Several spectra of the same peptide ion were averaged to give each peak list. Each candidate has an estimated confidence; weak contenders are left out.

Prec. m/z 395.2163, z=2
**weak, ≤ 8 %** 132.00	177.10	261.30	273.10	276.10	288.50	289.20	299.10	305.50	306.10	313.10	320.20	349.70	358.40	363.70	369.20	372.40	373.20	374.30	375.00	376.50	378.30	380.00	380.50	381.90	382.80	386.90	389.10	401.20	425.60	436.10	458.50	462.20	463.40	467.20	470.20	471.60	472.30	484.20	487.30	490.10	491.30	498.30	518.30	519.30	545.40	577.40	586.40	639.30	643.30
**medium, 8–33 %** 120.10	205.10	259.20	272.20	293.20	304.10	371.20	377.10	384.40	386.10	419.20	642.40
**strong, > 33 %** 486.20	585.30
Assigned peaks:
272.20 → y2
371.20 → y3
486.20 → y4
585.30 → y5
293.20 → y5(2+)
642.40 → y6
205.10 → b2
304.10 → b3
419.20 → b4
518.30 → b5
401.20 → b4-18
177.10 → a2
276.10 → a3
386.10 → parent-18(2+)
372.40 → y3 M+1
487.30 → y4 M+1
519.30 → b5 M+1
586.40 → y5 M+1
643.30 → y6 M+1
Proposed sequence: FGVDVPR
Certainty: confident
Lower-ranked matches: nothing close
Mods: none | Chemical formula: C36H56N10O10 | Monoisotopic mass: 788.4181 Da | Protein match: Succinate--CoA ligase [ADP-forming] subunit beta, mitochondrial (SPCC1620.08, O94415) | Position in protein: 37-43 | Order not shown by the fragments: P6-R7

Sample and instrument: The sample was taken from Schizosaccharomyces pombe. Fragmentation used: CID. MS2 resolution: low (0.5 m/z tolerance).